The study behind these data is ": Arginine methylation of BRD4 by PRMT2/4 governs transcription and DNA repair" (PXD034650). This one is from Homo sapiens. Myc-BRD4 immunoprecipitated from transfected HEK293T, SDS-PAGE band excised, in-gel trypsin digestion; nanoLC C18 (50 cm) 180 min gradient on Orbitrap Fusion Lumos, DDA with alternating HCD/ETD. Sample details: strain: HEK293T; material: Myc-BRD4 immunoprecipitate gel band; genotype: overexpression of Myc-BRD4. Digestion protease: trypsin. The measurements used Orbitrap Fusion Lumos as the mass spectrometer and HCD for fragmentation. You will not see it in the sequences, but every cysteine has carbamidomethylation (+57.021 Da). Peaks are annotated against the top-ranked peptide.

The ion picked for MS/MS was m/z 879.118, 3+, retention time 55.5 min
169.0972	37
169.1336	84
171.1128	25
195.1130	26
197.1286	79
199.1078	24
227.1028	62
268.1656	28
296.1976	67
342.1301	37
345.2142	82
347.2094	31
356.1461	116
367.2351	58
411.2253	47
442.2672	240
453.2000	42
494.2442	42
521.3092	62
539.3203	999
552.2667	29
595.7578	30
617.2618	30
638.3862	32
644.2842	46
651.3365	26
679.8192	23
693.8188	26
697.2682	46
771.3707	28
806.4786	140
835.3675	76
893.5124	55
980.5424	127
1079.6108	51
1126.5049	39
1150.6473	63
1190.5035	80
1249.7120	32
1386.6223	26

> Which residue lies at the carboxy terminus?
Lysine, symbol K.

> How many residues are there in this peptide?
25 residues.

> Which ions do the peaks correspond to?
y5 539.3203, y4 442.2672, y8 806.4786, y10 980.5424, internal EPE 356.1461, internal PV-CO 169.1336, y3 345.2142, b10 1190.5035, internal PV 197.1286, b7 835.3675, internal PVV 296.1976, y12 1150.6473, y5-H2O 521.3092, internal EP 227.1028, internal PVVA 367.2351, y9 893.5124, y11 1079.6108, internal PDEPEE 697.2682, b11^2 644.2842, internal PEEP 453.2000, b4 494.2442, b10-CH4SO 1126.5049, internal PA 169.0972, internal PDE 342.1301, y6 638.3862, y13 1249.7120, b3 347.2094, b10^2 595.7578, internal PEEPV 552.2667, b7-CH4SO 771.3707, internal PAV 268.1656, internal PP 195.1130, b12 1386.6223, b12^2 693.8188, internal PEEPVV 651.3365, internal VA 171.1128, internal PT 199.1078

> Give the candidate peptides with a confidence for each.
FAKM(+15.99)PDEPEEPVVAVSSPAVPPPTK
Chance of being right: 99%
Lower-ranked matches: n/a

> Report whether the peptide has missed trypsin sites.
Yes; the enzyme missed 1, after K3.

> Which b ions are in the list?
b3, b4, b7, b10, b11 and b12.

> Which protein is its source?
Bromodomain-containing protein 4 (BRD4, O60885), residues 454 to 478.